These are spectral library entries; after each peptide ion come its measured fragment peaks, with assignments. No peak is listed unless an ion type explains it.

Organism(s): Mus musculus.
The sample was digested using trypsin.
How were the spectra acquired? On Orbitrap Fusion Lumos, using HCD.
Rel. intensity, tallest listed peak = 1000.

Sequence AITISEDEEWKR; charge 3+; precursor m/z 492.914
157.133;1000 (a2)
175.118;248 (y1)
185.128;379 (b2)
187.144;872 (internal IT-CO)
215.139;187 (internal IT)
489.290;111 (y3)
539.742;480 (y8²⁺)
596.284;153 (y9²⁺)
618.333;168 (y4)
646.810;282 (y10²⁺)
747.379;144 (y5)
862.399;192 (y6)
991.439;142 (y7)
1078.478;716 (y8)
P(correct): 0.99

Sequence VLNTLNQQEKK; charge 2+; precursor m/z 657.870
129.102;341 (y1-H2O)
147.113;226 (y1)
185.165;1000 (a2)
213.159;487 (b2)
216.097;144 (internal NT)
275.209;148 (y2)
327.203;185 (b3)
428.246;171 (b4)
532.311;166 (y4)
542.794;170 (y9-H2O²⁺)
551.794;549 (y9²⁺)
599.831;150 (y10-NH3²⁺)
608.339;398 (y10²⁺)
648.861;184 (prec-H2O²⁺)
649.367;201 (prec-NH3²⁺)
774.411;609 (y6)
887.491;417 (y7)
988.541;400 (y8)
1085.553;252 (y9-NH3)
1102.586;864 (y9)
P(correct): 0.99